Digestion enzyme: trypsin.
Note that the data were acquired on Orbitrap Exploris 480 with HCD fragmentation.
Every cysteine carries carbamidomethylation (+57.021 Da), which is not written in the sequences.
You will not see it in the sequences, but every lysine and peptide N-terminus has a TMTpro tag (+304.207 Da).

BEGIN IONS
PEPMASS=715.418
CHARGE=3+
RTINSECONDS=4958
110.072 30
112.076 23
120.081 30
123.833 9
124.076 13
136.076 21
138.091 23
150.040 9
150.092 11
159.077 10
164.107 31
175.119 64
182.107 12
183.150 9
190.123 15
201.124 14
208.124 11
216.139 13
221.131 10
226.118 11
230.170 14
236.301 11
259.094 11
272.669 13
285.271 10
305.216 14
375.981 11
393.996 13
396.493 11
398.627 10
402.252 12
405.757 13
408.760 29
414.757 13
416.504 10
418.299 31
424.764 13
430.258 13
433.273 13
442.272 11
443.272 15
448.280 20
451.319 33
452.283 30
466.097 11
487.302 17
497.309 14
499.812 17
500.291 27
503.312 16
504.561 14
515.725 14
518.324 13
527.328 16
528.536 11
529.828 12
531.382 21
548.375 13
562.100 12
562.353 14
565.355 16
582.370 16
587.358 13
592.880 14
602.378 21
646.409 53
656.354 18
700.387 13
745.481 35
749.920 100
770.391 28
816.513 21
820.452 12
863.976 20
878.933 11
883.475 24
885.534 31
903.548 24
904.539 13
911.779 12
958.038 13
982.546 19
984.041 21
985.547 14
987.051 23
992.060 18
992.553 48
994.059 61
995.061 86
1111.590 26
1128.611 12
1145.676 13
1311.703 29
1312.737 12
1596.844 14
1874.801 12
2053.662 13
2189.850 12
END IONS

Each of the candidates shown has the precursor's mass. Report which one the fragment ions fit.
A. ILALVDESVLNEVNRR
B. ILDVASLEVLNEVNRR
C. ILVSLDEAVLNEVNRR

(B)

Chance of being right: 0.99
What each peak is: 175.12 (y1) | 272.67 (y4++) | 500.29 (y8++) | 1128.61 (y9) | 700.39 (y12++) | 749.92 (y13++) | 863.98 (y15++) | 418.30 (b1) | 531.38 (b2) | 646.41 (b3) | 745.48 (b4) | 816.51 (b5) | 903.55 (b6) | 1145.68 (b8) | 656.35 (y5-NH3) | 770.39 (y6-NH3) | 883.48 (y7-NH3) | 982.55 (y8-NH3) | 1111.59 (y9-NH3) | 1311.70 (y11-NH3) | 1596.84 (y14-NH3) | 885.53 (b6-H2O) | 305.22 (whole tag)